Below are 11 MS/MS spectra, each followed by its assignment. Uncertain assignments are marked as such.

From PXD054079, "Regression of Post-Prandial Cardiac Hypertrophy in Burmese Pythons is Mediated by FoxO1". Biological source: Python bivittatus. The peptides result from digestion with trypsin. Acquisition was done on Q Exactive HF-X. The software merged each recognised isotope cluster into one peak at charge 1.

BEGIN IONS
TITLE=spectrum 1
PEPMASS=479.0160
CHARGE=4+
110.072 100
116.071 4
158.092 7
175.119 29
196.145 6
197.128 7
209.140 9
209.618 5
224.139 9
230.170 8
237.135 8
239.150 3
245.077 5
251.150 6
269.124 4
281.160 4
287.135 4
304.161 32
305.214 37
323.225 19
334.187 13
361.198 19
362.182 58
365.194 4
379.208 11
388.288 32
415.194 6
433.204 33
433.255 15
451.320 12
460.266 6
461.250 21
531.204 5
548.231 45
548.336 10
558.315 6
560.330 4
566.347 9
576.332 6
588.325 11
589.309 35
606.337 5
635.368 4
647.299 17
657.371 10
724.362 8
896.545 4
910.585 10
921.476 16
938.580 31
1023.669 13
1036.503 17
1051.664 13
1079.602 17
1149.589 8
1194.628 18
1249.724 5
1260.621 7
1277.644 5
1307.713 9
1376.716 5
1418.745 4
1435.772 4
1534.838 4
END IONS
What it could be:
  QLHVQIDK[TMTpro]VDEER: 0.99
Peak labels: 110.072 Imm-H | 362.182 b3-17 | 548.231 y4 | 305.214 cleaved tag | 589.309 b5-17 | 433.204 y3 | 304.161 y2 | 175.119 y1 | 461.250 b4-17 | 361.198 b3-18 | 1194.628 y7 | 647.299 y5 | 1079.602 y6 | 588.325 b5-18 | 379.208 b3 | 548.336 internal DK[TMTpro] | 224.139 b2-18 | 209.140 internal HV-28 | 1307.713 y8 | 237.135 internal HV | 158.092 y1-17 | 415.194 y3-18 | 251.150 internal LH | 460.266 b4-18 | 245.077 internal DE | 606.337 b5 | 1249.724 b8-17 | 531.204 y4-17 | 287.135 y2-17 | 1435.772 y9 | 1418.745 y9-17 | 1534.838 y10 | 365.194 internal HVQ

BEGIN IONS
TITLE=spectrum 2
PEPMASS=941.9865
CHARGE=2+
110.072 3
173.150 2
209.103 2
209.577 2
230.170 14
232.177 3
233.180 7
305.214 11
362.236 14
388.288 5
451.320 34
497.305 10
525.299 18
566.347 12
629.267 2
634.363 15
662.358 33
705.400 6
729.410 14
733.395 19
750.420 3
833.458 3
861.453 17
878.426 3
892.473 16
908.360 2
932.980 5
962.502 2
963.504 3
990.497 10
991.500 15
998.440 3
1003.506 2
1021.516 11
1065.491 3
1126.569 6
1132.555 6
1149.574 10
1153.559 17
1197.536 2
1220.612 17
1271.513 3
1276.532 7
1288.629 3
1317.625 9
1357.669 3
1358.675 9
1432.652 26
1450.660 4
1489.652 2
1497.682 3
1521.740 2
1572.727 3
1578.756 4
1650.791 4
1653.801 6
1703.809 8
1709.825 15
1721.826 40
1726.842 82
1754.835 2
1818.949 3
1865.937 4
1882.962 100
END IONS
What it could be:
  [TMTpro]-GYHAQEYYDK[TMTpro] picked at isotope +1: 0.99
Peak labels: 451.320 y1 | 662.358 b3 | 733.395 b4 | 525.299 b2 | 861.453 b5 | 1220.612 y7 | 1153.559 b7 | 892.473 y4 | 634.363 a3 | 991.500 b6 isotope | 362.236 b1 | 729.410 y3 | 566.347 y2 | 305.214 cleaved tag | 1021.516 y5 | 990.497 b6 | 497.305 a2 | 1149.574 y6 | 1358.675 y8 isotope | 705.400 a4 | 1132.555 y6-17 | 932.980 precursor-17^2 | 833.458 a5 | 963.504 a6 isotope | 110.072 Imm-H | 1357.669 y8 | 962.502 a6 | 1003.506 y5-18

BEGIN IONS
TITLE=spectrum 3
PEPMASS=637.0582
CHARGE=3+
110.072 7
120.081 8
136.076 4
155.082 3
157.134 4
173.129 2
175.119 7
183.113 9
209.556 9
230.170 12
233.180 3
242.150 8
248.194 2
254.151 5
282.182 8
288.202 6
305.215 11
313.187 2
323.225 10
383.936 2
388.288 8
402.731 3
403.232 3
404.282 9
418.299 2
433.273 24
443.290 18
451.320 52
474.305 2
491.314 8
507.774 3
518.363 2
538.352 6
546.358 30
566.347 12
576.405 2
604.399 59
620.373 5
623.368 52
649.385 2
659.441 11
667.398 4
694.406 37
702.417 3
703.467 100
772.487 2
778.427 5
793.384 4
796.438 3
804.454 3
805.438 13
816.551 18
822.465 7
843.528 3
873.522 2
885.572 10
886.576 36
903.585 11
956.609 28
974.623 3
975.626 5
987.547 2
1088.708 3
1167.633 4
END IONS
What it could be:
  [TMTpro]-VSLVLSALQAGN[Deamidated]K[TMTpro]: 0.99
Peak labels: 703.467 b4 | 604.399 b3 | 451.320 y1 | 623.368 y3 | 694.406 y4 | 956.609 b7-18 | 816.551 b5 | 805.438 y5-17 | 566.347 y2 | 903.585 b6 | 305.215 cleaved tag | 885.572 b6-18 | 404.282 b1 | 491.314 b2 | 242.150 internal LQ | 822.465 y5 | 974.623 b7 | 313.187 internal ALQ | 576.405 a3

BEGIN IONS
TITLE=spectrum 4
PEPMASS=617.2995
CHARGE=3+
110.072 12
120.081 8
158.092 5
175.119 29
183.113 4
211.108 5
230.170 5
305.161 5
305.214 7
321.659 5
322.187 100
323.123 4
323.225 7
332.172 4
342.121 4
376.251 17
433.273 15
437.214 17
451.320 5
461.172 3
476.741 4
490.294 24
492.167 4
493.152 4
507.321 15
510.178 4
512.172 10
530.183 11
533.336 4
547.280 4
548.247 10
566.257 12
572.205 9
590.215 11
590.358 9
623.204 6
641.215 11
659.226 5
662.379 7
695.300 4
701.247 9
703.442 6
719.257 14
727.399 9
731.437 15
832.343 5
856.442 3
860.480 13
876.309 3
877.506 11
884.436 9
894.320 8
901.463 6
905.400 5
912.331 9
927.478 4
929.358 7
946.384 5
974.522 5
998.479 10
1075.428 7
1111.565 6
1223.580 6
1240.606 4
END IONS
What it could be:
  [TMTpro]-AGTQIENIEEDFR with an aluminium ion in place of three protons (+23.958 Da); the site is not settled: 0.90
Peak labels: 322.187 y2 | 175.119 y1 | 437.214 y3 | 376.251 b1 | 433.273 b2 | 719.257 y5 | 566.257 y4 | 548.247 y4-18 | 701.247 y5-18 | 120.081 Imm-F | 1075.428 y8 | 305.214 cleaved tag | 929.358 y7-17 | 662.379 b4 | 158.092 y1-17 | 305.161 y2-17 | 946.384 y7 | 832.343 y6 | 510.178 internal ENIE[Cation:Al]

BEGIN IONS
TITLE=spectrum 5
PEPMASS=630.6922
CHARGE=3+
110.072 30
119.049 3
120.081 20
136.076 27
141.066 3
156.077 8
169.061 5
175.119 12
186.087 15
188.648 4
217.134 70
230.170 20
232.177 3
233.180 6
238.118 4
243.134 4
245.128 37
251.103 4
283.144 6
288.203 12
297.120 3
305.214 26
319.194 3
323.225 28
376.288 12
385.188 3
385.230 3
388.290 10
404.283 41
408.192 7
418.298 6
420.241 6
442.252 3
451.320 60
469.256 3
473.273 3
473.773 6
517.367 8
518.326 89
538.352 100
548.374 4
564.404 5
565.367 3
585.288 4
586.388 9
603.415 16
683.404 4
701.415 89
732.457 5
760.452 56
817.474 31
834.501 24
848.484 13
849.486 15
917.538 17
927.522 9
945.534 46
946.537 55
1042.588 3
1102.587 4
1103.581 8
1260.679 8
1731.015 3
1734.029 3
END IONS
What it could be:
  [TMTpro]-VNLEGQPFYSK[TMTpro]: 0.99
Peak labels: 538.352 y2 | 518.326 b2 | 701.415 y3 | 217.134 internal PF-28 | 451.320 y1 | 760.452 b4 | 945.534 b6 | 404.283 b1 | 245.128 internal PF | 817.474 b5 | 136.076 Imm-Y | 305.214 cleaved tag | 120.081 Imm-F | 917.538 a6 | 603.415 a3 | 186.087 internal GQ | 848.484 y4 | 376.288 a1 | 927.522 b6-18 | 408.192 internal PFY | 732.457 a4 | 683.404 y3-18 | 243.134 internal LE | 251.103 internal YS | 473.273 y5^2 | 1042.588 b7

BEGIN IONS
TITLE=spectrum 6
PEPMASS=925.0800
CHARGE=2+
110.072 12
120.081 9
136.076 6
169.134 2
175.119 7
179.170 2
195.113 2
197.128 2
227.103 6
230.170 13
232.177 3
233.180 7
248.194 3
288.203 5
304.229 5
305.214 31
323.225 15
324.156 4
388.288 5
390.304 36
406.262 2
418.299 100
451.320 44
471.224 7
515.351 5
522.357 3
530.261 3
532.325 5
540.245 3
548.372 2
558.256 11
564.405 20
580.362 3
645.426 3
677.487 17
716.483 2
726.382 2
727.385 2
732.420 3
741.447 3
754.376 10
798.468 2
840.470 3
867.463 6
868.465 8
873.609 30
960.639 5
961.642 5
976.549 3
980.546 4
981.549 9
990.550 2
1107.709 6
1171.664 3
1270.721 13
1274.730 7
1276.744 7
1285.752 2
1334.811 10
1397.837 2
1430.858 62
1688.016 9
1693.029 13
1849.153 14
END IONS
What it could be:
  [TMTpro]-LPPEFSPVIIK[TMTpro] picked at isotope +1: 0.99
Peak labels: 418.299 b1 | 1430.858 y10 | 451.320 y1 | 390.304 a1 | 305.214 cleaved tag | 873.609 y5 | 564.405 y2 | 677.487 y3 | 558.256 internal PPEFS | 120.081 Imm-F | 471.224 internal PPEF | 1107.709 y7 | 227.103 internal PE | 961.642 y6 isotope | 515.351 b2 | 960.639 y6 | 324.156 internal PPE | 1171.664 b8 | 741.447 b4 | 169.134 internal PV-28 | 1397.837 b10 | 197.128 internal PV | 195.113 internal PP

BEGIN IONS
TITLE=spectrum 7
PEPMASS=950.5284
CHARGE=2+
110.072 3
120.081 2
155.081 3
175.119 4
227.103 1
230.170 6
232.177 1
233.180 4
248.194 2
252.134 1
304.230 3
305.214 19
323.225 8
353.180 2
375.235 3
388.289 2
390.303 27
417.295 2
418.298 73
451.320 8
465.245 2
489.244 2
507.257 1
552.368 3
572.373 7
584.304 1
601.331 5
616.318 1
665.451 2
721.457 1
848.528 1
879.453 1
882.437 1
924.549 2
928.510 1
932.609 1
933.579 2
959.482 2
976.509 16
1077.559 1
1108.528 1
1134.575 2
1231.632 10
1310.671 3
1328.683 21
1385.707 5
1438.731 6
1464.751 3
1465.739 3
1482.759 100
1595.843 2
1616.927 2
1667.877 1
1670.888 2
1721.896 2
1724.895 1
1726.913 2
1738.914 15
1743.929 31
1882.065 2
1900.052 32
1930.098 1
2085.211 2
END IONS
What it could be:
  [TMTpro]-LPGPPGTP[Oxidation]YVPEISR: 0.50
Peak labels: 1482.759 y14 | 418.298 b1 | 1900.052 precursor | 390.303 a1 | 1328.683 y12 | 305.214 cleaved tag | 976.509 y8 | 1231.632 y11 | 572.373 b3 | 601.331 y5 | 1385.707 y13 | 175.119 y1 | 1465.739 y14-17 | 155.081 internal PG | 1310.671 y12-18 | 1464.751 y14-18 | 375.235 y3 | 959.482 y8-17 | 924.549 b7 | 1134.575 y10 | 353.180 internal PPGT | 227.103 internal PE | 507.257 internal PGPPGT | 1077.559 y9 | 584.304 y5-17 | 252.134 internal PGP | 616.318 y11^2

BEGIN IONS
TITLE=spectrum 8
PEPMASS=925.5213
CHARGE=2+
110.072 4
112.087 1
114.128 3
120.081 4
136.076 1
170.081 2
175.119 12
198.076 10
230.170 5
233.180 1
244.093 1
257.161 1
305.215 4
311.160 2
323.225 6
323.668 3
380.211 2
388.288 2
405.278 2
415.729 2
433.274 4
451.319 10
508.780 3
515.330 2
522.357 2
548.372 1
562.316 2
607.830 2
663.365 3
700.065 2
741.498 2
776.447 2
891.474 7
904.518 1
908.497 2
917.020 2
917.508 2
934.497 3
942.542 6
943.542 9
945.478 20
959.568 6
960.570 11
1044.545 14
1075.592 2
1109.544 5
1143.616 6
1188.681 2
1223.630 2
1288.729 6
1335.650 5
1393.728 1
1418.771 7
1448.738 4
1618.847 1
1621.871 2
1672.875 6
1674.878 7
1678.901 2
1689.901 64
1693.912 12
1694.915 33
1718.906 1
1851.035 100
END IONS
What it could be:
  [TMTpro]-QETIDW[Dioxidation]LLGLAVR: 0.40
Peak labels: 175.119 y1 | 891.474 b5 | 942.542 y8-17 | 959.568 y8 | 1288.729 y11 | 1109.544 b6 | 305.215 cleaved tag | 433.274 b1 | 663.365 b3 | 776.447 b4 | 405.278 a1 | 562.316 b2 | 741.498 y7 | 515.330 y5 | 257.161 y2-17 | 112.087 Imm-R-17

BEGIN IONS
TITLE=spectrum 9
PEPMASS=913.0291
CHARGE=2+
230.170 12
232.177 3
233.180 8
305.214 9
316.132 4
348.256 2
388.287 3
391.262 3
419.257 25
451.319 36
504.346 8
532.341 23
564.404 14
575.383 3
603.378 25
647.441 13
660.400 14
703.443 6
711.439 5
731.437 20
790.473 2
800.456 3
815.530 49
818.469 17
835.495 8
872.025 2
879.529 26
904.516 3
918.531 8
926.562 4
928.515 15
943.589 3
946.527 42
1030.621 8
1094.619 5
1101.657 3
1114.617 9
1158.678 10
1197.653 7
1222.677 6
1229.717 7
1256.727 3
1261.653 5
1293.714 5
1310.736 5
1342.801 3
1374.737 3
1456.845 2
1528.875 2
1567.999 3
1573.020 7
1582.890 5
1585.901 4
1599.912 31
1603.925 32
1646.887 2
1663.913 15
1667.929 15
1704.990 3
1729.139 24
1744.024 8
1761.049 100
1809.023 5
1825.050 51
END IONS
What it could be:
  [TMTpro]-NLAGASQPAM[Oxidation]IK[TMTpro]: 0.99
Peak labels: 1825.050 precursor | 815.530 y5-64 | 946.527 b7 | 451.319 y1 | 879.529 y5 | 603.378 b3 | 419.257 b1 | 532.341 b2 | 731.437 b5 | 818.469 b6 | 928.515 b7-18 | 660.400 b4 | 564.404 y2 | 647.441 y3-64 | 1158.678 y9-64 | 1114.617 b9 | 305.214 cleaved tag | 918.531 a7 | 1030.621 y7-64 | 504.346 a2 | 1229.717 y10-64 | 1197.653 b10-64 | 1222.677 y9 | 703.443 a5 | 1293.714 y10 | 1094.619 y7 | 1261.653 b10 | 1310.736 b11-64 | 711.439 y3 | 316.132 internal PAM[Oxidation] | 800.456 b6-18 | 1374.737 b11 | 904.516 precursor-17^2 | 391.262 a1 | 1342.801 y11-64 | 943.589 y6-64 | 1101.657 y8-64 | 575.383 a3 | 790.473 a6

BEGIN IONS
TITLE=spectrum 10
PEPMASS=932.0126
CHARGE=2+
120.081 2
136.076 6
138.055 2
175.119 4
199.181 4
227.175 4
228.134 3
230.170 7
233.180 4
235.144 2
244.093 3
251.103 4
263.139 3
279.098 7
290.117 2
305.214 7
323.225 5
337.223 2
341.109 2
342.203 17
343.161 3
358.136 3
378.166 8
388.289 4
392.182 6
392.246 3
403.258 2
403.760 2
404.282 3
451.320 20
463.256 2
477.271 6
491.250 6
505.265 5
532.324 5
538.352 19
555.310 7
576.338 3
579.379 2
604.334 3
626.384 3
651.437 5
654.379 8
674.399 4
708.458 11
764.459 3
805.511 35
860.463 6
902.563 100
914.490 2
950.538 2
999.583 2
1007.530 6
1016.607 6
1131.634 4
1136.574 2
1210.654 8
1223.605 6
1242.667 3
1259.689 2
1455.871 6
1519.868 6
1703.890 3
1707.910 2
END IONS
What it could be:
  LLDYVQDNPPGLSK[TMTpro]: 0.99
Peak labels: 902.563 y6 | 805.511 y5 | 451.320 y1 | 538.352 y2 | 342.203 b3 | 708.458 y4 | 378.166 internal DYV | 305.214 cleaved tag | 279.098 internal DY | 1016.607 y7 | 392.182 internal LDY | 491.250 internal LDYV | 477.271 a4 | 136.076 Imm-Y | 651.437 y3 | 505.265 b4 | 251.103 internal DY-28 | 227.175 b2 | 199.181 a2 | 1131.634 y8 | 343.161 internal VQD | 244.093 internal QD | 358.136 internal QDN | 1242.667 y9-17 | 263.139 internal YV | 604.334 b5 | 576.338 a5 | 228.134 internal VQ | 235.144 internal YV-28 | 1259.689 y9 | 999.583 y7-17

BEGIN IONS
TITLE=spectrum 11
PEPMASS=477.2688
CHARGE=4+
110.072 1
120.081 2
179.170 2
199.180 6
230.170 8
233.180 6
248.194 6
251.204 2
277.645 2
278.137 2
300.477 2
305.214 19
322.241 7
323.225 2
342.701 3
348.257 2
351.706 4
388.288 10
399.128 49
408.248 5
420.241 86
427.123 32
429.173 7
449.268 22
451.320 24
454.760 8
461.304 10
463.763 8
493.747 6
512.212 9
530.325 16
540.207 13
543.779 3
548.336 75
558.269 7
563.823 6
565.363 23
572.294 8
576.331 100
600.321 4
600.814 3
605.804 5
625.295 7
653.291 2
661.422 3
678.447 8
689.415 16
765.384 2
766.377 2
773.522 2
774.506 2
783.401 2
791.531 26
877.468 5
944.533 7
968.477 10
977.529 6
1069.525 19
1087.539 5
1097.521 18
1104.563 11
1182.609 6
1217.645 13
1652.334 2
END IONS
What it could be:
  [TMTpro]-DGVILC[Carbamidomethyl]ELINK[TMTpro] with an aluminium ion in place of three protons (+23.958 Da) (unlocalised): 0.90
Peak labels: 576.331 b3 | 420.241 b1 | 548.336 a3 | 427.123 internal LC[Carbamidomethyl]E[Cation:Al] | 791.531 y4 | 451.320 y1 | 565.363 y2 | 449.268 a2 | 305.214 cleaved tag | 1097.521 b7-18 | 689.415 b4 | 1217.645 y7 | 540.207 internal ILC[Carbamidomethyl]E[Cation:Al] | 1104.563 y6 | 678.447 y3 | 463.763 y5-18^2 | 944.533 y5 | 1087.539 y6-17 | 600.321 y7-18^2 | 600.814 y7-17^2 | 661.422 y3-17 | 543.779 y6-18^2 | 774.506 y4-17 | 773.522 y4-18